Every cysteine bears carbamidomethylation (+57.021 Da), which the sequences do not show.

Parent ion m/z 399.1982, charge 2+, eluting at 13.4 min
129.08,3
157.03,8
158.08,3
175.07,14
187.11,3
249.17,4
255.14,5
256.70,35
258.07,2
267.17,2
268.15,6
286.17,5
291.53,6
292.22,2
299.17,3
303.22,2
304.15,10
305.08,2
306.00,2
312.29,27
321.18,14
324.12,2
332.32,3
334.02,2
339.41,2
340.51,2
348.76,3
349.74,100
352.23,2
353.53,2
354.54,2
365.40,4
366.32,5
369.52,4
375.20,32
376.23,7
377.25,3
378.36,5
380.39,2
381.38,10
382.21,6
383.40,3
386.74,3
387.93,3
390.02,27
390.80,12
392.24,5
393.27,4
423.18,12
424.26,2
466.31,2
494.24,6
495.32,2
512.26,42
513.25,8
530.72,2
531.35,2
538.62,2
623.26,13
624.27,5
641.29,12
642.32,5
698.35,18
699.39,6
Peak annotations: 175.07 -> y1 | 304.15 -> y2 | 375.20 -> y3 | 512.26 -> y4 | 256.70 -> y4(2+) | 641.29 -> y5 | 321.18 -> y5(2+) | 698.35 -> y6 | 349.74 -> y6(2+) | 423.18 -> b4 | 623.26 -> b6 | 268.15 -> b3-H2O | 129.08 -> a2 | 258.07 -> a3 | 312.29 -> b6(2+) or y5-H2O(2+) | 390.02 -> precursor-H2O(2+) | 376.23 -> y3 isotope | 424.26 -> b4 isotope | 513.25 -> y4 isotope | 642.32 -> y5 isotope | 699.39 -> y6 isotope
ID: VGEHAER, probability 99%
Modified residues: none
Monoisotopic mass: 796.3828 Da
Precursor mass error: -1.1 ppm
Share of listed intensity explained: 72%
Bond coverage: 6 of 6
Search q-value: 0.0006
Observed mass: 796.382 Da
Residues the ladder does not order: none

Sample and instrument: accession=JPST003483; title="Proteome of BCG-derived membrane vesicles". The biological material was derived from Mycobacterium tuberculosis variant bovis BCG. The sample: strain: BCG; material: membrane vesicles; extract: SDS-PAGE in-gel tryptic digest. Proteolysis: trypsin. Data were collected on LTQ Orbitrap Velos Pro. Fragment m/z values are accurate only to about 0.5.